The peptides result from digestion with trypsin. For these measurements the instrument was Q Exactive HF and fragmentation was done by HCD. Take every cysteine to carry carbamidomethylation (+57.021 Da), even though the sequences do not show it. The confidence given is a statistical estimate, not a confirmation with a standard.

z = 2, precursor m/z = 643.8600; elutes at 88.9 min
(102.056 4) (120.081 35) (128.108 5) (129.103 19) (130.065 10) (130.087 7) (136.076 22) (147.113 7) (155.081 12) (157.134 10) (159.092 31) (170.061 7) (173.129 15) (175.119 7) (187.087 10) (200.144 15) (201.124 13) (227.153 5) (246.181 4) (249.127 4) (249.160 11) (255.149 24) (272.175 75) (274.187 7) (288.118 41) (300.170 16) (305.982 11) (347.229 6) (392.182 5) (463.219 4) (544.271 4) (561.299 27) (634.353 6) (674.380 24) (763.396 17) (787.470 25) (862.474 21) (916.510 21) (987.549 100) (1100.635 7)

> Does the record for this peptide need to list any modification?
None to report.

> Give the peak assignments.
175.119 (y_1+) | 274.187 (y_2+) | 561.299 (y_5+) | 674.380 (y_6+) | 787.470 (y_7+) | 916.510 (y_8+) | 987.549 (y_9+) | 1100.635 (y_10+) | 300.170 (b_2+) | 544.271 (y_5-NH3+) | 272.175 (a_2+) | 288.118 (GTE internal) | 102.056 (immonium E) | 159.092 (immonium W)

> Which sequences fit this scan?
WIAELLGTEVR
Probability: 0.99
Not ruled out: none close

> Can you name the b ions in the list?
b2.